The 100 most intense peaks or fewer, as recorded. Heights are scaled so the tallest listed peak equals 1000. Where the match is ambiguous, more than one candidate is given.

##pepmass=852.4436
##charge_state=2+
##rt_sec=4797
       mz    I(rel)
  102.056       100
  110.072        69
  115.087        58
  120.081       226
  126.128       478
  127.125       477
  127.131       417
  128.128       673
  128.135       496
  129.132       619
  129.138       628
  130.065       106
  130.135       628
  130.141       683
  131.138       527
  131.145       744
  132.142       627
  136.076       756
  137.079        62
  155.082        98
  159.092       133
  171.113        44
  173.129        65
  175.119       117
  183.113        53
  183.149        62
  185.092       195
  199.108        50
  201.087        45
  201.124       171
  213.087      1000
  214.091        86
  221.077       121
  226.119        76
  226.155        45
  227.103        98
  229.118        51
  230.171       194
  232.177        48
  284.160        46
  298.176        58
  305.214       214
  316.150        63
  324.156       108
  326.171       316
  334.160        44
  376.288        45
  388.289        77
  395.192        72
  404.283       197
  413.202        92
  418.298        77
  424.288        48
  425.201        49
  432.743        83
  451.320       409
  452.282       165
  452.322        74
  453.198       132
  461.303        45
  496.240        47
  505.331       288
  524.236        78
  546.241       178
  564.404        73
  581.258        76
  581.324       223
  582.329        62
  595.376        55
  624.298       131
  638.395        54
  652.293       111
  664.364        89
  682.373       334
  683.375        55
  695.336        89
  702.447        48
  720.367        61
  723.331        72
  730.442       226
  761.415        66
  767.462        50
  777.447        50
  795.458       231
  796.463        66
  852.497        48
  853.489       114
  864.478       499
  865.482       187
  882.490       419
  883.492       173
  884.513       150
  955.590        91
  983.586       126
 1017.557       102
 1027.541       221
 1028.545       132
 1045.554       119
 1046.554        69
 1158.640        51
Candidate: [+304.2071]-FETLSYLPDLSD (near certain, 99%)
Modifications: a TMTpro tag on the N-terminus; Formula: C72[13C]7H119N13[15N]2O26; Monoisotopic mass: 1702.8626 Da; Precursor mass error: +5.9 ppm; Share of listed intensity explained: 66%; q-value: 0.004; Termini: one end was not made by the enzyme; Residues the ladder does not order: P8-D9, S11-D12
Interpreted peaks: 102.056 [imm E]; 120.081 [imm F]; 126.128 [tag reporter]; 127.125 [tag reporter]; 127.131 [tag reporter]; 128.128 [tag reporter]; 128.135 [tag reporter]; 129.132 [tag reporter]; 129.138 [tag reporter]; 130.135 [tag reporter]; 130.141 [tag reporter]; 131.138 [tag reporter]; 131.145 [tag reporter]; 132.142 [tag reporter]; 136.076 [imm Y]; 137.079 [imm Y isotope]; 221.077 [y2+]; 305.214 [intact tag]; 316.150 [y3-H2O+]; 326.171 [internal-LPD]; 334.160 [y3+]; 413.202 [internal-PDLS]; 424.288 [a1+]; 452.282 [b1+]; 546.241 [y5+]; 581.324 [b2+]; 582.329 [b2+ isotope]; 664.364 [b3-H2O+]; 682.373 [b3+]; 683.375 [b3+ isotope]; 767.462 [a4+]; 777.447 [b4-H2O+]; 795.458 [b4+]; 796.463 [b4+ isotope]; 864.478 [b5-H2O+]; 865.482 [b5-H2O+ isotope]; 882.490 [b5+]; 883.492 [b5+ isotope]; 1017.557 [a6+]; 1027.541 [b6-H2O+]; 1028.545 [b6-H2O+ isotope]; 1045.554 [b6+]; 1046.554 [b6+ isotope]; 1158.640 [b7+]

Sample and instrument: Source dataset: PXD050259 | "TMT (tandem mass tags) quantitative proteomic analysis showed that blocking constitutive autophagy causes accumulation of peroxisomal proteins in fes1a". Source species: Arabidopsis thaliana. Proteins were cut into peptides with trypsin. MS instrument: Q Exactive HF | fragmentation: HCD.